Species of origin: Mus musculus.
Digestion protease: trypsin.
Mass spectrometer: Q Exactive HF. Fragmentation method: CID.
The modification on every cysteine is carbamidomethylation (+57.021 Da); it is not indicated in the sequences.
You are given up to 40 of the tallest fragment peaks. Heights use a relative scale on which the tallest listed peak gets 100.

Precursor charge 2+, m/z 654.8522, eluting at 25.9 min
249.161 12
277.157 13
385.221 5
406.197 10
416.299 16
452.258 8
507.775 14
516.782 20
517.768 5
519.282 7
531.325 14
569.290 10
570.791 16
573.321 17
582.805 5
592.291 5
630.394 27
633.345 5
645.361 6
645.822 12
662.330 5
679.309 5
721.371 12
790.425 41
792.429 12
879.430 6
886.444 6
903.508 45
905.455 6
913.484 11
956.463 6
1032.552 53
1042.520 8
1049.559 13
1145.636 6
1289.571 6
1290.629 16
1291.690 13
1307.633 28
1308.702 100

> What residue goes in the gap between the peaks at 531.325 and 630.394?
A gap of 99.069 fits valine (V), residue mass 99.068.

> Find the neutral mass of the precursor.
First m/z − 1.00728, then × 2: 1307.690 Da.

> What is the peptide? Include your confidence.
  YLELCVDLRK - 99%

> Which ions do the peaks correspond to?
416.30 → y3
531.33 → y4
630.39 → y5
790.43 → y6
903.51 → y7
452.26 → y7^2+
1032.55 → y8
516.78 → y8^2+
1145.64 → y9
573.32 → y9^2+
277.16 → b2
406.20 → b3
519.28 → b4
679.31 → b5
507.78 → y8-H2O^2+
249.16 → a2
1308.70 → prec
385.22 → internal-DLR